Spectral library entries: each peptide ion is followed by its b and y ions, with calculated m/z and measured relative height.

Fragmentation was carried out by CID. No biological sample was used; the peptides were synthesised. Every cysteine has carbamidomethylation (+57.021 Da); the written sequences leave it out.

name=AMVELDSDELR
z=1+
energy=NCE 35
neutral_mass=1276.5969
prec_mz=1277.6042
#          mz         Abund      assignment
1          417.246    25.00      y_3
2          431.196    1.00       b_4
3          532.273    2.00       y_4
4          544.280    1.00       b_5
5          619.305    100.00     y_5
6          659.307    2.00       b_6
7          734.332    6.00       y_6
8          847.416    41.99      y_7
9          861.366    4.00       b_8
10         976.458    3.00       y_8
11         990.408    6.00       b_9
12         1075.527   8.00       y_9
13         1103.493   4.00       b_10
14         1206.567   4.00       y_10
END

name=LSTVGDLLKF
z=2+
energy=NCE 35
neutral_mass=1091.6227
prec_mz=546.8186
#          mz         Abund      assignment
1          166.086    22.73      y_1
2          201.123    13.64      b_2
3          294.181    50.00      y_2
4          302.171    2.27       b_3
5          396.237    4.54       y_7^2
6          401.239    13.64      b_4
7          407.265    18.18      y_3
8          446.761    29.54      y_8^2
9          458.261    4.54       b_5
10         464.279    15.91      b_9^2
11         490.277    4.54       y_9^2
12         520.349    22.73      y_4
13         573.288    20.46      b_6
14         635.376    11.36      y_5
15         686.372    11.36      b_7
16         692.398    86.38      y_6
17         791.466    27.27      y_7
18         799.456    63.62      b_8
19         892.514    70.46      y_8
20         927.551    100.00     b_9
21         979.546    13.64      y_9
END

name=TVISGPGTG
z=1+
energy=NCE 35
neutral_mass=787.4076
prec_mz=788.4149
#          mz         Abund      assignment
1          314.207    2.00       b_3
2          331.161    60.99      y_4
3          388.183    52.00      y_5
4          458.261    8.00       b_5
5          475.215    98.00      y_6
6          555.314    3.00       b_6
7          588.299    85.01      y_7
8          612.335    10.00      b_7
9          713.383    100.00     b_8
END